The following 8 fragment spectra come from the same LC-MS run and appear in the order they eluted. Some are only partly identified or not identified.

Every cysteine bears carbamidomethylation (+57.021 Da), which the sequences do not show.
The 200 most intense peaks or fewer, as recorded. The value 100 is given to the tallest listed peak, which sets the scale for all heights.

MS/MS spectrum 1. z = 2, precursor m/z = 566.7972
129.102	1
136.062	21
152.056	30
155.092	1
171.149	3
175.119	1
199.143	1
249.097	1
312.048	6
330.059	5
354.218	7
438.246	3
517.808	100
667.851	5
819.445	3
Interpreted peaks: none made
Proposed sequence: no reliable match
Neutral mass: 1131.580 Da

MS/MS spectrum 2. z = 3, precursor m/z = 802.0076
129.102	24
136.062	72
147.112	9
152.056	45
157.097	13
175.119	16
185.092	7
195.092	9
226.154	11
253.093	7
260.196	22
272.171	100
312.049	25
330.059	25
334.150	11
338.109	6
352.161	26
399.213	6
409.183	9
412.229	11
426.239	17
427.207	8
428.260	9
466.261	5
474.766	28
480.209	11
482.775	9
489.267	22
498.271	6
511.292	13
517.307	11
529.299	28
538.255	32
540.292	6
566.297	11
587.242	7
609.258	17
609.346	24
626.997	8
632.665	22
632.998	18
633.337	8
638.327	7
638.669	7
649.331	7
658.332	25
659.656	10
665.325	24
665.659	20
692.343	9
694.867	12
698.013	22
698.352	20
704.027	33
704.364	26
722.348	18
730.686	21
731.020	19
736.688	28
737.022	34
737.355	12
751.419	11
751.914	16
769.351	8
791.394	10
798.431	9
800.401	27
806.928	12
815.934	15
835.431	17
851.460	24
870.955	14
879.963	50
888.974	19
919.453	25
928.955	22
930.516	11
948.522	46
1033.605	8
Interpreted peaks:
mz,ion
272.171,y2
538.255,y10-H3PO4^2
352.161,b3
722.348,b7
609.258,b6
835.431,b8
175.119,y1
511.292,y5-H3PO4
334.150,b3-H2O
412.229,y4-H3PO4
409.183,b4
769.351,precursor-H3PO4^3
587.242,y10^2
338.109,internal S[+79.9663]VA
Proposed sequence: VDHGAEIITQS[+79.9663]PGRSS[+79.9663]VAS[+79.9663]PR
Confidence: 0.50
Alternative assignments: VDHGAEIITQS[+79.9663]PGRS[+79.9663]SVAS[+79.9663]PR, probability 0.40
Too few site-determining ions to place the modification firmly.
Species: Homo sapiens | Neutral mass: 2403.001 Da

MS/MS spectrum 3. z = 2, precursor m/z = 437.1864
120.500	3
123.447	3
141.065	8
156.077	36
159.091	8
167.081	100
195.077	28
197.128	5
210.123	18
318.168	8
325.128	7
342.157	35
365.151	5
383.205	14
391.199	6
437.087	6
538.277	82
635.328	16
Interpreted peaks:
mz,ion
538.277,y4
156.077,y1
342.157,y2
635.328,y5
383.205,internal PVW
141.065,b2-H3PO4
159.091,immonium W
318.168,y5^2
197.128,internal PV
Proposed sequence: AS[+79.9663]PPVWH
Confidence: 0.99
Alternative assignments: nothing close
Species: Homo sapiens | Neutral mass: 872.358 Da | Order not shown by the fragments: A1-S2, P4-V5

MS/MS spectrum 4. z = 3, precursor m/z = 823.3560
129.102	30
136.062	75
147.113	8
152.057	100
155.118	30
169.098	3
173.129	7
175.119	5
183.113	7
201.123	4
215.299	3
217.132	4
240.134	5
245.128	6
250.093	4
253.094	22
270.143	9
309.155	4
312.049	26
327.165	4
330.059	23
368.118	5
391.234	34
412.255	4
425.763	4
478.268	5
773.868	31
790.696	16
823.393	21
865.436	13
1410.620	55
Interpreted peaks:
mz,ion
1410.620,y13
391.234,y3
129.102,y1-H2O
790.696,precursor-H3PO4^3
865.436,y8
270.143,b3-H3PO4
147.113,y1
183.113,b2-H2O
173.129,a2
478.268,y4
368.118,b3
327.165,b4-H3PO4
201.123,b2
Proposed sequence: SIS[+79.9663]GTSTSEKPN[+0.9840]SMDTANTSPFK
Confidence: 0.85
Alternative assignments: nothing close
Species: Homo sapiens | Neutral mass: 2467.046 Da | Order not shown by the fragments: S1-I2, G4-K10, P11-D15, T16-T19, P21-F22

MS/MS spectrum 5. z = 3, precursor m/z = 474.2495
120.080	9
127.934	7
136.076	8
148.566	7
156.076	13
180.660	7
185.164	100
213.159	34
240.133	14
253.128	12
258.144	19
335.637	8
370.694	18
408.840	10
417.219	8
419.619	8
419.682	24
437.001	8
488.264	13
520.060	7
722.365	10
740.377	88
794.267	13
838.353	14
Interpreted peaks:
mz,ion
185.164,a2
740.377,y7-H3PO4
213.159,b2
419.682,y7^2
258.144,internal IGS
370.694,y7-H3PO4^2
240.133,internal IGS-H2O
838.353,y7
156.076,y1
253.128,y2
335.637,y5^2
Proposed sequence: LVIGSLPAHLS[+79.9663]PH
Confidence: 0.90
Alternative assignments: nothing close
Species: Homo sapiens | Neutral mass: 1419.727 Da | Order not shown by the fragments: L1-V2, I3-L6, P7-A8, H9-S11

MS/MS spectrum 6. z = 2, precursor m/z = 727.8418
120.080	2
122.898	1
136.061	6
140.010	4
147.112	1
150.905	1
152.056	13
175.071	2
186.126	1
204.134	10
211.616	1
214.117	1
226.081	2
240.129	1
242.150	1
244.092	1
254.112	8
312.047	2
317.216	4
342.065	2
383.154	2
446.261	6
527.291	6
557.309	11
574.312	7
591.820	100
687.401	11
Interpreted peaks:
mz,ion
591.820,y11-H3PO4^2
557.309,y10^2
687.401,y6
204.134,y2
574.312,y5
446.261,y4
317.216,y3
175.071,b2
342.065,b3
244.092,b3-H3PO4
242.150,internal LQ
147.112,y1
Proposed sequence: SSS[+79.9663]PSEILQELGK
Confidence: 0.98
Alternative assignments: nothing close
Species: Homo sapiens | Neutral mass: 1453.669 Da | Order not shown by the fragments: P4-I7

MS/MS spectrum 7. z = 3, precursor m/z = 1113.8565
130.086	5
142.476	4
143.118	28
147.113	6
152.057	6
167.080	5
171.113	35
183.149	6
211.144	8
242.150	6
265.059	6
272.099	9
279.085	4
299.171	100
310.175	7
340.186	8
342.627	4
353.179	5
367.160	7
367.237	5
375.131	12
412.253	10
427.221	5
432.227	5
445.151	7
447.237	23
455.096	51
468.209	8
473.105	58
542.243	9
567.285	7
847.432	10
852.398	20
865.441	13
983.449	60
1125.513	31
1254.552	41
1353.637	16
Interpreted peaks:
mz,ion
299.171,b3
983.449,y16^2
1254.552,y9
171.113,b2
1125.513,y8
143.118,a2
447.237,y3
852.398,y6
1353.637,y10
412.253,b4
542.243,internal PLESD
211.144,internal LP
340.186,internal PLE
310.175,y2
183.149,internal LP-CO
265.059,internal PS[+79.9663]
242.150,internal LQ
147.113,y1
130.086,y1-NH3
427.221,internal PLES
Proposed sequence: GLQLPS[+79.9663]PTATSQLPLESDAVECLNYQHYK
Confidence: 0.65
Alternative assignments: GLQLPSPTATS[+79.9663]QLPLESDAVECLNYQHYK, probability 0.10; GLQLPSPT[+79.9663]ATSQLPLESDAVECLNYQHYK, probability 0.05; GLQLPSPTAT[+79.9663]SQLPLESDAVECLNYQHYK, probability 0.05
Too few site-determining ions to place the modification firmly.
Species: Homo sapiens | Neutral mass: 3338.548 Da

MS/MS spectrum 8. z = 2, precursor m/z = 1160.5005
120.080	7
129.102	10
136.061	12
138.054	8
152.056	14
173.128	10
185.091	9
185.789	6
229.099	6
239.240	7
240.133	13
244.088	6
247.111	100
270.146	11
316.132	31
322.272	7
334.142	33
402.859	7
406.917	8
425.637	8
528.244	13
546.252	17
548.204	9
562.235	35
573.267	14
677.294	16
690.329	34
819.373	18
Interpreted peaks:
mz,ion
247.111,y2
562.235,y5
690.329,y6
334.142,y3
316.132,y3-H2O
819.373,y7
546.252,b5-H3PO4
677.294,b6-H3PO4
270.146,b3-H3PO4
173.128,a2
185.091,internal SP
120.080,immonium F
229.099,y2-H2O
Proposed sequence: SLS[+79.9663]FEMQQDELIEKPMSPM
Confidence: 0.60
Alternative assignments: S[+79.9663]LSFEMQQDELIEKPMSPM, probability 0.30
Too few site-determining ions to place the modification firmly.
Species: Homo sapiens | Neutral mass: 2318.986 Da

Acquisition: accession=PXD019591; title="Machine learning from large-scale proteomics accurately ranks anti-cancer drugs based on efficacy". The analysed material came from Homo sapiens. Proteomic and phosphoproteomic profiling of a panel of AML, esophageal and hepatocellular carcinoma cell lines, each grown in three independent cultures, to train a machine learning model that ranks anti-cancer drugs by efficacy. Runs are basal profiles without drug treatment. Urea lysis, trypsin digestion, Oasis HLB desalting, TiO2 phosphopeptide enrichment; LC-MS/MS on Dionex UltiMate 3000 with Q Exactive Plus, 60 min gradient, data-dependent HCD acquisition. The sample: material: cancer cell line. Protease: trypsin. The peptides were measured on Q Exactive Plus.